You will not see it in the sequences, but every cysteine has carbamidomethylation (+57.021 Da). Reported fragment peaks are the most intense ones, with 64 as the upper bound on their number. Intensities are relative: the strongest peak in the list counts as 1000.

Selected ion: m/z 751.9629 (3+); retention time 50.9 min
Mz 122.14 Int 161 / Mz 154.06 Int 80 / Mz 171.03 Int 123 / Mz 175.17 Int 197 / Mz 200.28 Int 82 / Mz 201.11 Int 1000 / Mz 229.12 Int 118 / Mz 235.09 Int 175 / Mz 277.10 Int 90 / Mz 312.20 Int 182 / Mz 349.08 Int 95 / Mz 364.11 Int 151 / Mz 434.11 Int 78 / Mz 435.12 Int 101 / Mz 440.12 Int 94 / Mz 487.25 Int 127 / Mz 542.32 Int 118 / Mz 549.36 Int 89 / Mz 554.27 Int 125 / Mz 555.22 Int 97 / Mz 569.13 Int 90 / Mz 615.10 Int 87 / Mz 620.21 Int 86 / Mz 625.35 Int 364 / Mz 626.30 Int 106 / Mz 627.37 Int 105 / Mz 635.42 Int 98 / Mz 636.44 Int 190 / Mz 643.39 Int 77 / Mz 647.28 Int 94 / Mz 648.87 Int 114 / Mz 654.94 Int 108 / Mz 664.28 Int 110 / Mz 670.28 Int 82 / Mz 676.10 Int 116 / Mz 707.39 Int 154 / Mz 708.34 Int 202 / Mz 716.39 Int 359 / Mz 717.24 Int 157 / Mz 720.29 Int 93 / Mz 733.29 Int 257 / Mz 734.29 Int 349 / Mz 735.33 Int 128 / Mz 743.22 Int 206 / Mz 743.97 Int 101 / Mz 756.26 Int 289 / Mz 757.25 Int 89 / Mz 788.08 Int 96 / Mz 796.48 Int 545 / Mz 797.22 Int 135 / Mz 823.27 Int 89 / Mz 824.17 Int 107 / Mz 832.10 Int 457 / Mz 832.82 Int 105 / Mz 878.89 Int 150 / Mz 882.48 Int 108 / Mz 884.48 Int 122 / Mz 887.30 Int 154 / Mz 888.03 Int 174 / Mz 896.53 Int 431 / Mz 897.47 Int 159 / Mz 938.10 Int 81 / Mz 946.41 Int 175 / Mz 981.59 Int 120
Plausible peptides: {"DISM(+15.99)EACCTDGNQMANQHR": "firm"}
PTMs: oxidation on M4 | Formula: C84H136N30O35S4 | Calculated mass: 2252.8667 Da | Precursor mass error: +0.1 ppm | Matched intensity: 44% | Backbone bonds with an ion: 13 of 18 | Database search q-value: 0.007 | Taxon: Mus musculus | Observed mass: 2252.867 Da | Stretches of unproven order: D1-I2, S3-M4, T9-N12
Fragment annotation:
Mz 122.14 Int 161 (?) / Mz 154.06 Int 80 (?) / Mz 171.03 Int 123 (?) / Mz 175.17 Int 197 (y1) / Mz 200.28 Int 82 (?) / Mz 201.11 Int 1000 (a2) / Mz 229.12 Int 118 (b2) / Mz 235.09 Int 175 (?) / Mz 277.10 Int 90 (?) / Mz 312.20 Int 182 (y2) / Mz 349.08 Int 95 (?) / Mz 364.11 Int 151 (?) / Mz 434.11 Int 78 (?) / Mz 435.12 Int 101 (?) / Mz 440.12 Int 94 (y3) / Mz 487.25 Int 127 (?) / Mz 542.32 Int 118 (?) / Mz 549.36 Int 89 (?) / Mz 554.27 Int 125 (y4) / Mz 555.22 Int 97 (?) / Mz 569.13 Int 90 (?) / Mz 615.10 Int 87 (?) / Mz 620.21 Int 86 (?) / Mz 625.35 Int 364 (y5) / Mz 626.30 Int 106 (y5 M+1) / Mz 627.37 Int 105 (?) / Mz 635.42 Int 98 (?) / Mz 636.44 Int 190 (y11^2+) / Mz 643.39 Int 77 (?) / Mz 647.28 Int 94 (?) / Mz 648.87 Int 114 (?) / Mz 654.94 Int 108 (?) / Mz 664.28 Int 110 (?) / Mz 670.28 Int 82 (?) / Mz 676.10 Int 116 (?) / Mz 707.39 Int 154 (?) / Mz 708.34 Int 202 (?) / Mz 716.39 Int 359 (y12^2+) / Mz 717.24 Int 157 (?) / Mz 720.29 Int 93 (?) / Mz 733.29 Int 257 (?) / Mz 734.29 Int 349 (?) / Mz 735.33 Int 128 (?) / Mz 743.22 Int 206 (?) / Mz 743.97 Int 101 (?) / Mz 756.26 Int 289 (y6) / Mz 757.25 Int 89 (y6 M+1) / Mz 788.08 Int 96 (?) / Mz 796.48 Int 545 (y13^2+) / Mz 797.22 Int 135 (?) / Mz 823.27 Int 89 (b7) / Mz 824.17 Int 107 (?) / Mz 832.10 Int 457 (y14^2+) / Mz 832.82 Int 105 (?) / Mz 878.89 Int 150 (?) / Mz 882.48 Int 108 (?) / Mz 884.48 Int 122 (y7) / Mz 887.30 Int 154 (?) / Mz 888.03 Int 174 (?) / Mz 896.53 Int 431 (y15^2+) / Mz 897.47 Int 159 (?) / Mz 938.10 Int 81 (?) / Mz 946.41 Int 175 (?) / Mz 981.59 Int 120 (?)

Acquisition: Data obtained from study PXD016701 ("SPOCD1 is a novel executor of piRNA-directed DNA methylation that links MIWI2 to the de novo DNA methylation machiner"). Organism(s): Mus musculus. Recorded for this sample: material: foetal testis; time: embryonic day 16.5; genotype: wild type; treatment: benzonase; extract: anti-HA immunoprecipitation. Proteins were subjected to digestion with trypsin. Spectra were recorded on Orbitrap Fusion Lumos using HCD fragmentation. Low-resolution MS/MS; allow 0.5 m/z on fragment masses.